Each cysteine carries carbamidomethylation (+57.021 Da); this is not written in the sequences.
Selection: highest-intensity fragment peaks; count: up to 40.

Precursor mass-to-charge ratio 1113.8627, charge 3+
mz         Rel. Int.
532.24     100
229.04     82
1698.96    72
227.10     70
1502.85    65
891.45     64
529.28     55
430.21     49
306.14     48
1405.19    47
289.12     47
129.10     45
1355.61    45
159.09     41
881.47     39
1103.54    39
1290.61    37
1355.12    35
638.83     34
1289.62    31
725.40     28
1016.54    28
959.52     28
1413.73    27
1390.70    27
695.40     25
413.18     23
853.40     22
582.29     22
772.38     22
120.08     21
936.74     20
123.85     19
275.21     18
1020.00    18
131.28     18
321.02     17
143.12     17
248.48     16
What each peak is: y2 +WT = 306.14 | y4 +PE = 532.24 | b8 = 891.45 | b10 +PD = 1103.54 | b11 +W = 1289.62 | b23(2+) = 1290.61 | int(WPE) = 413.18 | W immonium = 159.09
Suggested sequence: KATGYQELPDWPEEAPDPSVRNVEVPEWT (0.90)
Modifications: none
Monoisotopic mass: 3338.5732 Da
Mass error: -2.1 ppm
Matched intensity: 26%
Protein match: AP-3 complex subunit beta-2 (AP3B2, Q13367)
Protein positions: 634-662

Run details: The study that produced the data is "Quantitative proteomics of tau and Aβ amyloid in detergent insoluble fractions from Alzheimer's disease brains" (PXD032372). Origin (species): Homo sapiens. Experimental condition: material: frontal cortex; clinical group: Alzheimer's disease. Protease used: Lys-N. Instrument: Orbitrap Eclipse; fragmentation: HCD.